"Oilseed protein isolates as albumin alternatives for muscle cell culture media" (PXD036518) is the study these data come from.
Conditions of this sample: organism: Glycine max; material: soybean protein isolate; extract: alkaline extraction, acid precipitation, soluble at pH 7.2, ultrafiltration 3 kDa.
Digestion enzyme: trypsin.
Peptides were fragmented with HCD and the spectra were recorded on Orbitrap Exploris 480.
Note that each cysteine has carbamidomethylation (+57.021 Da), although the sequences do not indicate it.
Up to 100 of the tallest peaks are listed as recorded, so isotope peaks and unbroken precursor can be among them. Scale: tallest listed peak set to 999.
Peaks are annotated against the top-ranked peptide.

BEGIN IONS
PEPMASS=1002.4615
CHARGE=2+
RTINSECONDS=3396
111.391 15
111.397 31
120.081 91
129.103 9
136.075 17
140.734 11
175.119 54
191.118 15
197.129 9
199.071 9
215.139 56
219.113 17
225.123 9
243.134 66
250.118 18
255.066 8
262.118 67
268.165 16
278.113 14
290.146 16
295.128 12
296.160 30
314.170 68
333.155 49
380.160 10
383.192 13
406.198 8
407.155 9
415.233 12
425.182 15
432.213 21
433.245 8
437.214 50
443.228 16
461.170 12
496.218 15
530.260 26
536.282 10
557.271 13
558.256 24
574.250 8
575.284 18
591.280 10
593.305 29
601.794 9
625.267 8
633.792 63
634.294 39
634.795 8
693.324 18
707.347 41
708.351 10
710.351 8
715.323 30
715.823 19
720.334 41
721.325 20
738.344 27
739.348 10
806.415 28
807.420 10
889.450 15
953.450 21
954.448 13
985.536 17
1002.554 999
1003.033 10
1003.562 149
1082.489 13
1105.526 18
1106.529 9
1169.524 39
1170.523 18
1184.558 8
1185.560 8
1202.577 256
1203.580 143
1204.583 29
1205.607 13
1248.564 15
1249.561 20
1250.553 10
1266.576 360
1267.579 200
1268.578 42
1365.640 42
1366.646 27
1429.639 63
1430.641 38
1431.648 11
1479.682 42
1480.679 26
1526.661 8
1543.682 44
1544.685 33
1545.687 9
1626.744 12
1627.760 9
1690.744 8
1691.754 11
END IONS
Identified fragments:
175.119 → y1 +R
290.146 → y2 +D
437.214 → y3 +F
536.282 → y4 +V
593.305 → y5 +G
707.347 → y6 +N
806.415 → y7 +V
953.450 → y8 +M(+15.99)
1082.489 → y9 +E
1169.524 → y10 +S
1266.576 → y11 +P
633.792 → y11++
1429.639 → y12 +Y
715.323 → y12++
1543.682 → y13 +N
1690.744 → y14 +F
243.134 → b2 +EL
314.170 → b3 +A
575.284 → b5 +FN
738.344 → b6 +Y
889.450 → y8-CH4SO
1105.526 → y10-CH4SO
1202.577 → y11-CH4SO
1248.564 → y11-H2O
601.794 → y11-CH4SO++
1365.640 → y12-CH4SO
1479.682 → y13-CH4SO
1526.661 → y13-NH3
1626.744 → y14-CH4SO
225.123 → b2-H2O
296.160 → b3-H2O
443.228 → b4-H2O
557.271 → b5-H2O
558.256 → b5-NH3
720.334 → b6-H2O
721.325 → b6-NH3
215.139 → a2
710.351 → a6
191.118 → AF-CO internal
219.113 → AF internal
250.118 → NY-CO internal
262.118 → FN internal
278.113 → NY internal
333.155 → AFN internal
425.182 → FNY internal
461.170 → PSEM(+15.99) internal
496.218 → AFNY internal
120.081 → imm. F
136.075 → imm. Y
634.294 → y11++ 13C
634.795 → y11++ 13C2
708.351 → y6 13C
715.823 → y12++ 13C
739.348 → b6 13C
807.420 → y7 13C
954.448 → y8 13C
1106.529 → y10-CH4SO 13C
1170.523 → y10 13C
1203.580 → y11-CH4SO 13C
1204.583 → y11-CH4SO 13C2
1249.561 → y11-H2O 13C
1267.579 → y11 13C
1268.578 → y11 13C2
1366.646 → y12-CH4SO 13C
1430.641 → y12 13C
1431.648 → y12 13C2
1480.679 → y13-CH4SO 13C
1544.685 → y13 13C
1545.687 → y13 13C2
1627.760 → y14-CH4SO 13C
1691.754 → y14 13C
Leading candidate: ELAFNYPSEM(+15.99)VNGVFDR
Estimated confidence: 99%
Elemental formula: C89H130N22O29S | Calculated mass: 2002.9095 Da | Mass error: -0.5 ppm | Backbone bonds with an ion: 15 of 16 | Source protein: Cupin type-1 domain-containing protein (LOC100787186, I1L860) | Organism: Glycine max | Precursor neutral mass: 2002.908 Da | Residues whose order the peaks leave open: E1-L2